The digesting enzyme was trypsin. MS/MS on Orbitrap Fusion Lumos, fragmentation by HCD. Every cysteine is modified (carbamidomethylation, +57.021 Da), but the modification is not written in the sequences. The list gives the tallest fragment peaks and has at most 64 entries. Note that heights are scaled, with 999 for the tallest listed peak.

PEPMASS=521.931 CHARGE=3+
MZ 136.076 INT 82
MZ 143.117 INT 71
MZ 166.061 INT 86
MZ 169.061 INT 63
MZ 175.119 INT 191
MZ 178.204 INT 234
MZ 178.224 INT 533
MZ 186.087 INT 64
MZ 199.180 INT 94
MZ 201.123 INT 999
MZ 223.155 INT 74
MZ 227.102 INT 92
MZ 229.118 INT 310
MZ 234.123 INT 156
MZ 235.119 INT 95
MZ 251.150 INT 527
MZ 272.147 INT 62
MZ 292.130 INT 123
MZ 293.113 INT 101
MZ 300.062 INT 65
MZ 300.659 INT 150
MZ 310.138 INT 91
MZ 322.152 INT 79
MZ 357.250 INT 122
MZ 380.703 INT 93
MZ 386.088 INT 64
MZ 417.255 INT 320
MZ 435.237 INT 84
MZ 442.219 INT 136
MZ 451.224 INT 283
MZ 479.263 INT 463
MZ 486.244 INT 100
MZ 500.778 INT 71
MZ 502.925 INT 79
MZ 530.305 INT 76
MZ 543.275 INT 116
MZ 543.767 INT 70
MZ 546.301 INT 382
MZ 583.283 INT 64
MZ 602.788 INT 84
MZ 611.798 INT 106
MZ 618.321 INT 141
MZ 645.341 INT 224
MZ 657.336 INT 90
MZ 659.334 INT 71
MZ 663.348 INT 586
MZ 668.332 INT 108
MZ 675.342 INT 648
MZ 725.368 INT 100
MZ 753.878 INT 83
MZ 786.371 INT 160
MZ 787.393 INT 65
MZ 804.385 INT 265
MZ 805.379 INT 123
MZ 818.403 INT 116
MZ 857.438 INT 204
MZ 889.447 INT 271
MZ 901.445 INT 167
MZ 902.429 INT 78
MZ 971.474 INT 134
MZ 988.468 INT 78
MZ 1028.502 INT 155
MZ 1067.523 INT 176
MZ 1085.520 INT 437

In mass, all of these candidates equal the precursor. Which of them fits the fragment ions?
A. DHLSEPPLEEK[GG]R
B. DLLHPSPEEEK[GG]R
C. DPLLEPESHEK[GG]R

Final answer: B, DLLHPSPEEEK[GG]R.

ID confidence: very high
Labelled peaks: 175.119: y1, 417.255: y2, 546.301: y3, 675.342: y4, 804.385: y5, 901.445: y6, 451.224: y6²⁺, 988.468: y7, 1085.520: y8, 543.275: y8²⁺, 611.798: y9²⁺, 668.332: y10²⁺, 229.118: b2, 479.263: b4, 663.348: b6, 380.703: b7²⁺, 889.447: b8, 657.336: y4-H2O, 786.371: y5-H2O, 442.219: y6-H2O²⁺, 1067.523: y8-H2O, 602.788: y9-H2O²⁺, 659.334: y10-H2O²⁺, 645.341: b6-H2O, 201.123: a2, 223.155: internal LH-CO, 227.102: internal PE, 235.119: internal HP, 251.150: internal LH, 322.152: internal HPS, 435.237: internal LHPS